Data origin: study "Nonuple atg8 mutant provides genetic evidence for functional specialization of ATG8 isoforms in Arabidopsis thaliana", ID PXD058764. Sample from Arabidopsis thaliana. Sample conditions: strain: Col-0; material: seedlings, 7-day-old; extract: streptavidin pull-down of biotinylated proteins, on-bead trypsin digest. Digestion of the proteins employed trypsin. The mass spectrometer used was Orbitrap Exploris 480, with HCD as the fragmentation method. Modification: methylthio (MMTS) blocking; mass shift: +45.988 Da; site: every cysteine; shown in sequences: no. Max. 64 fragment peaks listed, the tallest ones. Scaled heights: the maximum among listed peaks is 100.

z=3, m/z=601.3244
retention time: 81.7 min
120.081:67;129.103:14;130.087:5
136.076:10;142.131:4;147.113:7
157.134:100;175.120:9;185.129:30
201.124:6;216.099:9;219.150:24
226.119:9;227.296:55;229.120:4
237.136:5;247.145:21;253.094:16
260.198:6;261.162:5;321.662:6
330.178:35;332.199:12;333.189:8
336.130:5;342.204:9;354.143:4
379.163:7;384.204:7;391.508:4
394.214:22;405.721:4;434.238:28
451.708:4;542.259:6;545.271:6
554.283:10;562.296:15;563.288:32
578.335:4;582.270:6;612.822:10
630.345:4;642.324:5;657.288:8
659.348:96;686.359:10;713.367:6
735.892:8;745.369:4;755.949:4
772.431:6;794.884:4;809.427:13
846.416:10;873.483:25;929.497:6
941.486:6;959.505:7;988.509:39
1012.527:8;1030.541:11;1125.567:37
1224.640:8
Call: ALFVFVHN[Deamidated]TLPQTASR
Certainty: 0.99
Calculated monoisotopic mass: 1800.9523 Da; Precursor error: -0.5 ppm; Cleavages seen: 13 of 15; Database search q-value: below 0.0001; Neutral mass: 1800.951 Da; Residues whose order the peaks leave open: A1-L2, A14-S15
Peak assignments: 175.120 = y1, 333.189 = y3, 434.238 = y4, 562.296 = y5, 659.348 = y6, 330.178 = y6 2+, 772.431 = y7, 873.483 = y8, 988.509 = y9, 1125.567 = y10, 563.288 = y10 2+, 1224.640 = y11, 612.822 = y11 2+, 686.359 = y12 2+, 735.892 = y13 2+, 809.427 = y14 2+, 185.129 = b2, 332.199 = b3, 578.335 = b5, 929.497 = b8, 1030.541 = b9, 545.271 = y5-NH3, 642.324 = y6-NH3, 321.662 = y6-NH3 2+, 554.283 = y10-H2O 2+, 1012.527 = b9-H2O, 157.134 = a2, 219.150 = internal FV-CO, 226.119 = internal PQ, 237.136 = internal VH, 247.145 = internal FV, 253.094 = internal HN[Deamidated], 261.162 = internal LF, 336.130 = internal HN[Deamidated]T-H2O, 354.143 = internal HN[Deamidated]T, 384.204 = internal FVH, 394.214 = internal FVF, 120.081 = imm(F)